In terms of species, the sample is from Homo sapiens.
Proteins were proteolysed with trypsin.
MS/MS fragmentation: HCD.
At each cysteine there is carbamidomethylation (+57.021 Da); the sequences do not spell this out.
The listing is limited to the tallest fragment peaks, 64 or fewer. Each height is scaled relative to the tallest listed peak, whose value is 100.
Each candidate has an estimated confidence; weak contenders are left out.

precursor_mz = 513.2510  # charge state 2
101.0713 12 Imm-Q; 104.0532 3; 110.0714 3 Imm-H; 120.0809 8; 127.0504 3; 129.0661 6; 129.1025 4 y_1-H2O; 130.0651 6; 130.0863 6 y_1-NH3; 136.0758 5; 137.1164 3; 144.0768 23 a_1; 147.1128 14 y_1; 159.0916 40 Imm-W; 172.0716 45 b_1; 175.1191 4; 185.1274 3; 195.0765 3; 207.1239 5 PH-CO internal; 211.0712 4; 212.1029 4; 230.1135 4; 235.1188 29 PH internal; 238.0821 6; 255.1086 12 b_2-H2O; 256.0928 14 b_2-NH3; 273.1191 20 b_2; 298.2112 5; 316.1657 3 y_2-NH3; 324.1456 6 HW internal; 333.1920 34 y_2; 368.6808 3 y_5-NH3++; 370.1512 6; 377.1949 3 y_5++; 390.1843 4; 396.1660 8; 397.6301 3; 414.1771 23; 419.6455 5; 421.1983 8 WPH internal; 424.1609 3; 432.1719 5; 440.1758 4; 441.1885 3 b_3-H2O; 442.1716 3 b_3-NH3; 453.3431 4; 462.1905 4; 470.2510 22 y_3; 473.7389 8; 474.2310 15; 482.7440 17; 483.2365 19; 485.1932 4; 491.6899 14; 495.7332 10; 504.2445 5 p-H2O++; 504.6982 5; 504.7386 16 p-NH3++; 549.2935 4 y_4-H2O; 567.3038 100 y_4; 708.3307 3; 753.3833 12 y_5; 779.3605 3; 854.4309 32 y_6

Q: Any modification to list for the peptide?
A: Yes, it is modified: carbamylation on the N-terminus.

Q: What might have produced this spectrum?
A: (+43.01)-QTWPHWK
Assignment confidence: 99%

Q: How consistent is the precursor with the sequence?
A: Theoretical m/z = 513.2512, thus error = -0.4 ppm.

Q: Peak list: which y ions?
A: y1, y2, y3, y4, y5 and y6.